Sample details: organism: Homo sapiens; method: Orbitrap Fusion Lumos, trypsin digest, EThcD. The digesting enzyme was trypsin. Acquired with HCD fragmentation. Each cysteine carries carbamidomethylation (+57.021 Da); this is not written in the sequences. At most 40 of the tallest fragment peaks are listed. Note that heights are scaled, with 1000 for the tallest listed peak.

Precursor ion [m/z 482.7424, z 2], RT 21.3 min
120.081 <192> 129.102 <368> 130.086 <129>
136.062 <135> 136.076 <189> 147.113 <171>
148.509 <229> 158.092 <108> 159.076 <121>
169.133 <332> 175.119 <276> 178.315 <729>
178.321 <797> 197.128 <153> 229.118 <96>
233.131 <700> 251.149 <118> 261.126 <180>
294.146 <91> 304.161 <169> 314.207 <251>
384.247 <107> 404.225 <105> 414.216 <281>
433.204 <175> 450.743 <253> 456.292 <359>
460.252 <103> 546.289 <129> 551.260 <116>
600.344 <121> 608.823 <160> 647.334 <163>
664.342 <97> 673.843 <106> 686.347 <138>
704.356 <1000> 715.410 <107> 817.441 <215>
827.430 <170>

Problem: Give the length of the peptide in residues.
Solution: Its length is 8 residues.

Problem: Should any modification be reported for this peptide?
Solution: Yes, specifically oxidation on M1.

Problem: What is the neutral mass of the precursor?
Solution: Computed: 963.470 Da. Method: (m/z − 1.00728) × 2.

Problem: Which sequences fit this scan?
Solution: M[+15.9949]LGTIEER [99%]

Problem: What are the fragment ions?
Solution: {"y6": 704.356, "a2": 233.131, "y1": 175.119, "p-CH4SO(2+)": 450.743, "y7": 817.441, "b2": 261.126, "y3": 433.204, "y2": 304.161, "y5": 647.334, "b2-CH4SO": 197.128, "y6-H2O": 686.347, "y4": 546.289, "y1-NH3": 158.092}

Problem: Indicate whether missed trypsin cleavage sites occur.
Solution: No missed cleavages.

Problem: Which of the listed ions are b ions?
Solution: b2.

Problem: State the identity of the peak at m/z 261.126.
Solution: mz=261.126; ion=b2; description=the first 2 residues (ML), charge 1+

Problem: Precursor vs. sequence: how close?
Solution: The calculated m/z comes out at 482.7420, for an error of +0.7 ppm.